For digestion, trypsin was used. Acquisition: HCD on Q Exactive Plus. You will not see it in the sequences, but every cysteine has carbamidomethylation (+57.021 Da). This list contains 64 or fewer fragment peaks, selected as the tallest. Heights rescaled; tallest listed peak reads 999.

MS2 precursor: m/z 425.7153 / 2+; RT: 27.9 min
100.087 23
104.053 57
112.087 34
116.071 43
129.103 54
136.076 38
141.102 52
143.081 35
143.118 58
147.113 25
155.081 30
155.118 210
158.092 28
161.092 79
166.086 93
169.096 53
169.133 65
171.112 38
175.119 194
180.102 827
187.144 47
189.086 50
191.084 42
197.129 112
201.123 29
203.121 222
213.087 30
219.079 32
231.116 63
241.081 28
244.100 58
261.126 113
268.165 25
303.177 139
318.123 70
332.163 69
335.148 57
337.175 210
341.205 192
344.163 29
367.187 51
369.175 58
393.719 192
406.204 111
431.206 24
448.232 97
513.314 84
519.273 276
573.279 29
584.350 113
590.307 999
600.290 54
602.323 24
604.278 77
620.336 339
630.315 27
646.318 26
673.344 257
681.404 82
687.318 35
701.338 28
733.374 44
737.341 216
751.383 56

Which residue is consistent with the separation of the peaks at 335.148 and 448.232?
Difference 113.084, in line with leucine or isoleucine (L/I) (residue mass 113.084).

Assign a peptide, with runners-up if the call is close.
1) IM[+15.9949]AAICR (prob. 90%)

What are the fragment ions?
590.31 (y5); 519.27 (y4); 673.34 (y6-CH4SO); 737.34 (y6); 337.18 (y6-CH4SO 2+); 175.12 (y1); 393.72 (prec-CH4SO 2+); 261.13 (b2); 197.13 (b2-CH4SO); 448.23 (y3); 318.12 (y2-NH3); 332.16 (b3); 369.18 (y6 2+); 335.15 (y2); 104.05 (imm(M)); 112.09 (imm(R-NH3)); 573.28 (y5-NH3); 158.09 (y1-NH3); 268.17 (b3-CH4SO); 431.21 (y3-NH3)

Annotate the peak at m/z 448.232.
At m/z 448.232 the ion is y3, which denotes the last 3 residues (ICR), charge 1+.

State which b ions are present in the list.
b2 and b3.

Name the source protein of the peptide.
Pyruvate kinase (AXG93_626s1010, A0A176W228), residues 490 to 496 (shared; other genes: 2).